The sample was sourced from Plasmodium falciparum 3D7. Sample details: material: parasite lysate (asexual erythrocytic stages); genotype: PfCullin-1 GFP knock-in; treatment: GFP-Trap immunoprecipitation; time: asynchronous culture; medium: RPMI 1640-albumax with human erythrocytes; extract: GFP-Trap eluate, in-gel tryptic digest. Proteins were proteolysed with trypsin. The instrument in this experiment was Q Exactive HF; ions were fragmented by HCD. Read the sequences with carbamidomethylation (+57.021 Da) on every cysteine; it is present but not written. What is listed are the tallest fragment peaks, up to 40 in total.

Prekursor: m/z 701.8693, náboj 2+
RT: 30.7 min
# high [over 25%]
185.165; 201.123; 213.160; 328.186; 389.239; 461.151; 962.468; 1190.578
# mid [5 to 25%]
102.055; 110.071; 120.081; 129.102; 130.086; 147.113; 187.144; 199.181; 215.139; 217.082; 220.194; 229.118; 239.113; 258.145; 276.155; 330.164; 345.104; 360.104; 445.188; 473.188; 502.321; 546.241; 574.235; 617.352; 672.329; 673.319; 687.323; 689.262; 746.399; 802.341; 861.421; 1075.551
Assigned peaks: E immonium (102.06), y1-H2O (129.10), y1-NH3 (130.09), y1 (147.11), a2 (185.17), int IT-CO (187.14), int LD-CO (201.12), b2 (213.16), int IT (215.14), int TD (217.08), int LD (229.12), y2-H2O (258.15), y2 (276.16), b3 (328.19), int DIT (330.16), int DED (360.10), y3 (389.24), int TDED (461.15), int DEDI (473.19), y4 (502.32), y5 (617.35), y6 (746.40), y7 (861.42), y8 (962.47), y9 (1075.55), y10 (1190.58)
Peptide call: VLDITDEDILEK, 99%
PTMs: none | Elemental formula: C61H103N13O24 | Calculated monoisotopic mass: 1401.7239 Da | Explained intensity: 77% | Bond coverage: 10 of 11 | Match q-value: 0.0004 | Taxon: Plasmodium falciparum | Order not shown by the fragments: V1-L2